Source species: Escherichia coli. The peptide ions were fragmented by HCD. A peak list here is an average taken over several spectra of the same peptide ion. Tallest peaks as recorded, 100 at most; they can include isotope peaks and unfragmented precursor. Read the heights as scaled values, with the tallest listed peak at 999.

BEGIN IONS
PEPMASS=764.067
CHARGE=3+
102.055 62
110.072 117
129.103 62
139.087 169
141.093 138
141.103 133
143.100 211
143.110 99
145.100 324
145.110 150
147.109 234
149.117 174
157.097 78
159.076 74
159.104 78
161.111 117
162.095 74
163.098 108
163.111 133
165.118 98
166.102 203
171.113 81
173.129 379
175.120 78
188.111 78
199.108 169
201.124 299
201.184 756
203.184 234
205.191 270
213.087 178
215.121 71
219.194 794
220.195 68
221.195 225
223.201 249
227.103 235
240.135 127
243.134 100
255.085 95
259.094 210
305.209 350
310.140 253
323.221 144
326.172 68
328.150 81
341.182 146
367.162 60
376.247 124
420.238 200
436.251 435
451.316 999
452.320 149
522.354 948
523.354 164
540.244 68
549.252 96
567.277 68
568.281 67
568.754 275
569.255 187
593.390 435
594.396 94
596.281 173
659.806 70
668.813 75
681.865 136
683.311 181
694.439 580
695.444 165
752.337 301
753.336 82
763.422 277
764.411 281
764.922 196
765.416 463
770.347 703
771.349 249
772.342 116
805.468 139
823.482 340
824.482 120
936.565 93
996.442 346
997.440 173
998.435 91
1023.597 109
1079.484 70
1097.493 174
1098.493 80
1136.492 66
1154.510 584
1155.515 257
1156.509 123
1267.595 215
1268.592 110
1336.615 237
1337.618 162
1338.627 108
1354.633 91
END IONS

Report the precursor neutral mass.
With 1.00728 as the proton mass, (m/z − 1.00728) × 3 = 2289.179 Da.

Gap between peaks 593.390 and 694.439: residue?
They sit 101.049 apart, and that matches threonine (T) (residue mass 101.048).

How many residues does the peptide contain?
16 residues long.

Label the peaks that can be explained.
y_1: 451.316
y_2: 522.354
y_3: 593.390
y_4: 694.439
y_5: 823.482
y_6: 936.565
y_7: 1023.597
b_1: 436.251
b_2: 596.281
b_3: 683.311
b_4: 770.347
b_6: 996.442
b_7: 1097.493
b_8: 1154.510
b_9: 1267.595
b_10: 1354.633
y_5-H2O: 805.468
b_4-H2O: 752.337
b_7-H2O: 1079.484
b_8-H2O: 1136.492
b_10-H2O: 1336.615
internal-PET-H2O: 310.140
internal-PET: 328.150
imm. E: 102.055
intact tag: 305.209
y_1 isotope: 452.320
y_2 isotope: 523.354
y_3 isotope: 594.396
y_4 isotope: 695.444
b_4-H2O isotope: 753.336
b_4 isotope: 771.349
b_4 2nd isotope: 772.342
y_5 isotope: 824.482
b_6 isotope: 997.440
b_6 2nd isotope: 998.435
b_7 isotope: 1098.493
b_8 isotope: 1155.515
b_8 2nd isotope: 1156.509
b_9 isotope: 1268.592
b_10-H2O isotope: 1337.618
b_10-H2O 2nd isotope: 1338.627

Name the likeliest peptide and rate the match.
[+304.2054]-MC[+57.0215]SSPETGLSLETAAK[+304.2054]
Posterior probability: 99%

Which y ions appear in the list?
y1, y2, y3, y4, y5, y6 and y7.

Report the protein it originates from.
Ribonuclease I (rna, P21338), residues 119 to 134.

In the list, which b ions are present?
b1, b2, b3, b4, b6, b7, b8, b9 and b10.

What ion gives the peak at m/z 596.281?
For m/z 596.281, the assignment is b_2: the first 2 residues (MC), charge 1+.